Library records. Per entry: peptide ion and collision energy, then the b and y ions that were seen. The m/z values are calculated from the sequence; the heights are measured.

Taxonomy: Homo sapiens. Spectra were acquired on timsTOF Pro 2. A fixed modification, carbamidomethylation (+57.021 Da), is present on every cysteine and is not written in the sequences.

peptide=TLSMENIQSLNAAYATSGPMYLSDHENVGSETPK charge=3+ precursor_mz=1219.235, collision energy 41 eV
- 618.31 (1.000) (y(6))
- 789.38 (0.297) (b(7))
- 902.41 (0.253) (y(16)++)
- 917.44 (0.604) (b(8))
- 1004.47 (0.286) (b(9))
- 1142.02 (0.143) (y(21)++)
- 1177.53 (0.220) (y(22)++)
- 1519.70 (0.472) (b(28)++)

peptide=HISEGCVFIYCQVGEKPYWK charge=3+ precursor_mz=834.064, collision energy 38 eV
- 251.15 (0.267) (b(2))
- 333.19 (0.233) (y(2))
- 338.18 (0.267) (b(3))
- 392.18 (0.111) (b(7)++)
- 454.24 (0.745) (y(7)++)
- 465.71 (0.411) (b(8)++)
- 467.22 (0.567) (b(4))
- 496.26 (0.444) (y(3))
- 503.77 (0.567) (y(8)++)
- 522.25 (0.745) (b(9)++)
- 524.25 (0.300) (b(5))
- 567.80 (1.000) (y(9)++)
- 593.31 (0.745) (y(4))
- 603.78 (0.244) (b(10)++)
- 647.82 (0.800) (y(10)++)
- 684.28 (0.522) (b(6))
- 721.40 (0.244) (y(5))
- 729.35 (0.367) (y(11)++)
- 747.83 (0.800) (b(12)++)
- 783.35 (0.533) (b(7))
- 785.89 (0.522) (y(12)++)
- 797.36 (0.678) (b(13)++)
- 850.45 (0.144) (y(6))
- 859.42 (0.489) (y(13)++)
- 907.47 (0.589) (y(7))
- 930.41 (0.711) (b(8))
- 988.97 (0.133) (y(15)++)
- 1006.54 (0.578) (y(8))
- 1043.50 (0.556) (b(9))
- 1084.50 (0.367) (b(18)++)
- 1125.52 (0.956) (y(18)++)
- 1134.59 (0.278) (y(9))
- 1177.54 (0.122) (b(19)++)
- 1182.06 (0.389) (y(19)++)
- 1206.56 (0.222) (b(10))
- 1294.62 (0.144) (y(10))
- 1366.59 (0.600) (b(11))
- 1457.69 (0.544) (y(11))
- 1593.72 (0.244) (b(13))

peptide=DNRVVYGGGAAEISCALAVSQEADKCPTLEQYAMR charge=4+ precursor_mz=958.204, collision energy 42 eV
- 306.16 (0.188) (y(2))
- 377.20 (0.414) (y(3))
- 386.18 (0.203) (b(3))
- 431.21 (0.173) (b(8)++)
- 459.73 (0.985) (b(9)++)
- 485.25 (0.083) (b(4))
- 495.24 (1.000) (b(10)++)
- 506.25 (0.211) (y(8)++)
- 530.76 (0.654) (b(11)++)
- 540.26 (0.090) (y(4))
- 554.78 (0.165) (y(9)++)
- 584.32 (0.504) (b(5))
- 595.28 (0.211) (b(12)++)
- 651.83 (0.323) (b(13)++)
- 668.32 (0.316) (y(5))
- 695.34 (0.256) (b(14)++)
- 747.38 (0.075) (b(6))
- 756.35 (0.414) (y(12)++)
- 797.36 (0.353) (y(6))
- 804.40 (0.391) (b(7))
- 810.88 (0.083) (b(16)++)
- 856.39 (0.271) (y(14)++)
- 861.42 (0.338) (b(8))
- 867.42 (0.519) (b(17)++)
- 902.94 (0.398) (b(18)++)
- 910.45 (0.444) (y(7))
- 918.44 (0.316) (b(9))
- 920.42 (0.316) (y(15)++)
- 952.47 (0.338) (b(19)++)
- 963.94 (0.654) (y(16)++)
- 989.48 (0.646) (b(10))
- 1011.49 (0.489) (y(8))
- 1013.47 (0.271) (y(17)++)
- 1048.99 (0.421) (y(18)++)
- 1060.52 (0.331) (b(11))
- 1105.53 (0.391) (y(19)++)
- 1108.55 (0.579) (y(9))
- 1141.05 (0.271) (y(20)++)
- 1189.56 (0.256) (b(12))
- 1217.57 (0.226) (b(24)++)
- 1221.07 (0.842) (y(21)++)
- 1264.58 (0.489) (y(22)++)
- 1268.58 (0.180) (y(10))
- 1302.64 (0.075) (b(13))
- 1321.12 (0.271) (y(23)++)
- 1361.63 (0.165) (b(26)++)
- 1385.65 (0.263) (y(24)++)
- 1389.68 (0.211) (b(14))
- 1421.16 (0.368) (y(25)++)
- 1511.70 (0.090) (y(12))
- 1513.70 (0.338) (y(28)++)
- 1582.74 (0.083) (y(13))
- 1620.74 (0.180) (b(16))

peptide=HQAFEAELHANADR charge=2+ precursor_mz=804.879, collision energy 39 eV
- 266.12 (0.850) (b(2))
- 337.16 (0.720) (b(3))
- 475.23 (0.602) (y(4))
- 484.23 (0.634) (b(4))
- 546.26 (0.709) (y(5))
- 613.27 (0.312) (b(5))
- 683.32 (0.430) (y(6))
- 684.31 (0.365) (b(6))
- 796.41 (0.860) (y(7))
- 925.45 (0.452) (y(8))
- 926.44 (0.602) (b(8))
- 996.49 (0.817) (y(9))
- 1063.50 (0.409) (b(9))
- 1125.53 (0.613) (y(10))
- 1134.53 (0.108) (b(10))
- 1272.60 (0.269) (y(11))
- 1343.63 (1.000) (y(12))
- 1434.64 (0.365) (b(13))
- 1471.69 (0.108) (y(13))

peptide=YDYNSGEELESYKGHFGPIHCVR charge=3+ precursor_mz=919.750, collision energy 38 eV
- 442.16 (0.625) (b(3))
- 556.20 (0.768) (b(4))
- 590.30 (1.000) (y(10)++)
- 838.44 (0.411) (y(7))
- 900.45 (0.428) (y(15)++)
- 964.98 (0.893) (y(16)++)
- 985.50 (0.625) (y(8))
- 988.92 (0.393) (b(17)++)
- 1058.01 (0.625) (y(18)++)
- 1101.52 (0.179) (y(19)++)
- 1158.54 (0.196) (y(20)++)
- 1297.59 (0.447) (y(22)++)

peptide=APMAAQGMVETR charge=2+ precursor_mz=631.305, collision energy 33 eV
- 276.17 (0.287) (y(2))
- 300.14 (0.246) (b(3))
- 371.17 (1.000) (b(4))
- 405.21 (0.404) (y(3))
- 442.21 (0.070) (b(5))
- 504.28 (0.193) (y(4))
- 570.27 (0.310) (b(6))
- 635.32 (0.222) (y(5))
- 692.34 (0.562) (y(6))
- 820.40 (0.211) (y(7))
- 857.40 (0.058) (b(9))
- 891.44 (0.175) (y(8))
- 962.47 (0.058) (y(9))
- 1093.51 (0.368) (y(10))

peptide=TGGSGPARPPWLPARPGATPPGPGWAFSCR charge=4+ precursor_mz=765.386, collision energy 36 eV
- 303.13 (0.421) (b(4))
- 360.15 (0.206) (b(5))
- 413.69 (0.252) (y(6)++)
- 422.18 (0.720) (y(3))
- 439.73 (0.365) (b(10)++)
- 490.72 (1.000) (y(8)++)
- 519.23 (0.542) (y(9)++)
- 528.24 (0.196) (b(7))
- 532.77 (0.776) (b(11)++)
- 567.76 (0.252) (y(10)++)
- 569.25 (0.720) (y(4))
- 589.31 (0.523) (b(12)++)
- 616.29 (0.523) (y(11)++)
- 640.29 (0.589) (y(5))
- 684.34 (0.664) (b(8))
- 826.37 (0.234) (y(6))
- 863.96 (0.215) (b(18)++)
- 878.45 (0.580) (b(10))
- 883.39 (0.224) (y(7))
- 892.94 (0.421) (y(17)++)
- 914.48 (0.262) (b(19)++)
- 941.46 (0.112) (y(18)++)
- 980.44 (0.215) (y(8))
- 1037.46 (0.374) (y(9))
- 1040.05 (0.374) (b(22)++)
- 1064.53 (0.477) (b(11))
- 1117.08 (0.551) (b(24)++)
- 1134.51 (0.402) (y(10))
- 1139.57 (0.243) (y(21)++)
- 1177.61 (0.374) (b(12))
- 1188.10 (0.523) (y(22)++)
- 1210.12 (0.122) (b(25)++)
- 1231.57 (0.346) (y(11))
- 1403.65 (0.346) (y(13))

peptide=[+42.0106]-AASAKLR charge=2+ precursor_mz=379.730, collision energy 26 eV
- 175.12 (0.421) (y(1))
- 272.12 (0.179) (b(3))
- 288.20 (0.216) (y(2))
- 416.30 (0.333) (y(3))
- 487.34 (0.322) (y(4))
- 574.37 (0.040) (y(5))
- 645.40 (1.000) (y(6))